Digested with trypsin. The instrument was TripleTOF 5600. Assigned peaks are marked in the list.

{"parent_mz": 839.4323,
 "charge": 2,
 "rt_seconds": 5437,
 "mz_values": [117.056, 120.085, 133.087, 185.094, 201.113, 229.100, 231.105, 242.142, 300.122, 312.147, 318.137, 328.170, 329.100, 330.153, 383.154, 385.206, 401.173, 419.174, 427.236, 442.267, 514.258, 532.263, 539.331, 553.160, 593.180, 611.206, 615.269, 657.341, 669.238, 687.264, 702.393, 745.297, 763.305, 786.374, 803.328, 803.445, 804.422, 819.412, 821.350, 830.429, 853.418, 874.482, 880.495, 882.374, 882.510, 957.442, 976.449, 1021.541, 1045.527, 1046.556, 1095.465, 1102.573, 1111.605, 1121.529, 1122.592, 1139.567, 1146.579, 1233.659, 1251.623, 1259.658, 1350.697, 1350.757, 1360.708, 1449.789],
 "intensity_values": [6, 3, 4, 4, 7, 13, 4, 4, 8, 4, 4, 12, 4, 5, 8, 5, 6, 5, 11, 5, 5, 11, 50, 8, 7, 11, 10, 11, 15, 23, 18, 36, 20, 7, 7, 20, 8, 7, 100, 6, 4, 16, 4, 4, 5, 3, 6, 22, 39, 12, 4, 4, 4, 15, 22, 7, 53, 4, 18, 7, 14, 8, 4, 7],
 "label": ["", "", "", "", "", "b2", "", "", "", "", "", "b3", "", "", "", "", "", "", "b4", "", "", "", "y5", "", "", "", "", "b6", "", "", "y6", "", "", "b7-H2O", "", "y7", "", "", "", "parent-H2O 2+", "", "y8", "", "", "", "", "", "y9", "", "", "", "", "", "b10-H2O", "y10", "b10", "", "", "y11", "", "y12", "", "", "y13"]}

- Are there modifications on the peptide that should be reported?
  No reportable modification.

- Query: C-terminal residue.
  R (arginine).

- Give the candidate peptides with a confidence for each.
  PMVVETFATYPPLGR (99%)

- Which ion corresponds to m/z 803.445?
  The peak at m/z 803.445 belongs to y7, i.e. the last 7 residues (TYPPLGR), charge 1+.

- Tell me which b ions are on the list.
  b2, b3, b4, b6 and b10.